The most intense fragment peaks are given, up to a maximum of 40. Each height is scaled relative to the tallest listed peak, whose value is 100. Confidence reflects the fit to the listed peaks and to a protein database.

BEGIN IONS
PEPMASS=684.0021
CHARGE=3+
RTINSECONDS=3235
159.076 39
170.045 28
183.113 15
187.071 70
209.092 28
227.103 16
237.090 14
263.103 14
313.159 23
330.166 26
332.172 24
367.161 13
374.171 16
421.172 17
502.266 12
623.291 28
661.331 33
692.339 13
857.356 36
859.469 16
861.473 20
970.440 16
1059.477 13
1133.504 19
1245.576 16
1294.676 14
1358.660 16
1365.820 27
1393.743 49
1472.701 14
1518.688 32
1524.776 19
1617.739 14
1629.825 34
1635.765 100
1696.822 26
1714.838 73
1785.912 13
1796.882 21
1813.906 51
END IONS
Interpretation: SAFDPLKNQDEINKNVMS - very likely, 90%
PTMs: none
Chemical formula: C87H140N24O31S
Calculated monoisotopic mass: 2048.9837 Da
Precursor error: +0.4 ppm
Intensity explained: 35%
Neutral mass: 2048.984 Da
Stretches of unproven order: S1-A2, F3-D4, P5-E11, K14-N15, M17-S18
Interpreted peaks: y2+ 237.09 | y6+ 692.34 | y14+ 1629.83 | b2+ 159.08 | b4+ 421.17 | b11+ 1245.58 | b11++ 623.29 | b12+ 1358.66 | b13+ 1472.70 | b15+ 1714.84 | b16+ 1813.91 | b15-H2O+ 1696.82 | b16-NH3+ 1796.88 | a16+ 1785.91

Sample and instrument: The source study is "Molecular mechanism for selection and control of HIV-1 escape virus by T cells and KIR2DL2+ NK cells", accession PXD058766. The study's record names Homo sapiens and Human immunodeficiency virus 1. Recorded for this sample: strain: CD4.221-C*12:02; material: B lymphoblastoid cells; treatment: HIV-1 NL4-3 PolV472A infection; genotype: virus Pol V472A mutant; time: 3 days post infection; extract: HLA class I peptides (W6/32 immunoprecipitation); fraction: odd fraction pool. The peptides under study were measured in the absence of a protease digestion step. Source instrument: Q Exactive HF.